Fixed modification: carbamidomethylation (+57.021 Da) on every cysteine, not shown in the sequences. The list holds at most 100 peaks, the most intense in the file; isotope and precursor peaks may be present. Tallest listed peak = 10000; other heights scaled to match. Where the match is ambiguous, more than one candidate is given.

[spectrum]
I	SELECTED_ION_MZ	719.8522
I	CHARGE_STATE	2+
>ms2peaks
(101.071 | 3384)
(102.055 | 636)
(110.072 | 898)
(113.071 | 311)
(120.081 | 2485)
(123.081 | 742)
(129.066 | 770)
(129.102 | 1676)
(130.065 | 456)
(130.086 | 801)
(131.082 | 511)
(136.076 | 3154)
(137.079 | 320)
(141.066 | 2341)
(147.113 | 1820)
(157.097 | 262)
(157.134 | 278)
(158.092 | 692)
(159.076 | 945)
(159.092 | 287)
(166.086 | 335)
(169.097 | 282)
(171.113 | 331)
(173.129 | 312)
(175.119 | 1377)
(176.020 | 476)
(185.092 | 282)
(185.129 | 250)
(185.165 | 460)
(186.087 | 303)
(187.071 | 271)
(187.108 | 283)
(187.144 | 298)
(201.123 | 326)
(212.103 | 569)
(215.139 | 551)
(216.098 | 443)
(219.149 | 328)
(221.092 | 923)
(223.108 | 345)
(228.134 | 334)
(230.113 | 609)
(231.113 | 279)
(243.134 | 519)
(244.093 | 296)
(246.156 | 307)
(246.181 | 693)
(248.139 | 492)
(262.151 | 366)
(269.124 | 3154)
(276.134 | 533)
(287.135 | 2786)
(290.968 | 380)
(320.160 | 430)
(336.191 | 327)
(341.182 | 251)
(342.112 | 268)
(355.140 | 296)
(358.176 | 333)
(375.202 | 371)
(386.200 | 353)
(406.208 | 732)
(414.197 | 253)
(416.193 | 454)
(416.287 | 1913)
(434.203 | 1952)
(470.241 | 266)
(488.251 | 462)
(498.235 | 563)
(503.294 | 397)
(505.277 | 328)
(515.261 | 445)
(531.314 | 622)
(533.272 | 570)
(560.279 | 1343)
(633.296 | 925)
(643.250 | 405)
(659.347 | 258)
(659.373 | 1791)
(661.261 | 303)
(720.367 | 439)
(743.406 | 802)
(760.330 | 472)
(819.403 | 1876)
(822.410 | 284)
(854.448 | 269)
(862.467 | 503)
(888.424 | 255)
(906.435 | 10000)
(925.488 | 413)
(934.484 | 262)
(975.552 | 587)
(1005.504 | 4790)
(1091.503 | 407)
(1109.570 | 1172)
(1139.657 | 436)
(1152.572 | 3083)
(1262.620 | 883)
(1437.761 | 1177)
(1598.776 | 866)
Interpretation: GTQFVSCGADGLVK (prob. 0.99)
PTMs: only the fixed ones
Chemical formula: C61H99N17O21S
Precursor error: -1.6 ppm
Intensity explained: 63%
Cleavages seen: 10 of 13
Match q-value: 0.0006
Neutral mass: 1437.690 Da
Order not fixed by the main ion series: G1-T2, G8-A9, G11-L12
Identified fragments:
- 147.113: y1
- 246.181: y2
- 416.287: y4
- 531.314: y5
- 659.373: y7
- 819.403: y8
- 906.435: y9
- 1005.504: y10
- 1152.572: y11
- 159.076: b2
- 287.135: b3
- 434.203: b4
- 533.272: b5
- 129.102: y1-18
- 130.086: y1-17
- 888.424: y9-18
- 1262.620: y12-18
- 141.066: b2-18
- 269.124: b3-18
- 416.193: b4-18
- 515.261: b5-18
- 131.082: a2
- 406.208: a4
- 505.277: a5
- 129.066: GA internal
- 169.097: VS-18 internal
- 171.113: GL internal
- 187.071: AD internal
- 187.108: VS internal
- 212.103: TQ-18 internal
- 230.113: TQ internal
- 244.093: GAD internal
- 248.139: QF-28 internal
- 276.134: QF internal
- 375.202: QFV internal
- 101.071: imm(Q)
- 120.081: imm(F)

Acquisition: Taxon: Nicotiana benthamiana. Recorded for this sample: material: leaf; extract: streptavidin-enriched biotinylated proteins; treatment: biotin labelling; method: Q Exactive HF, top7; pooled peak list. Digestion of the proteins employed trypsin. Charge deconvolution was applied to those fragments whose charge was readable.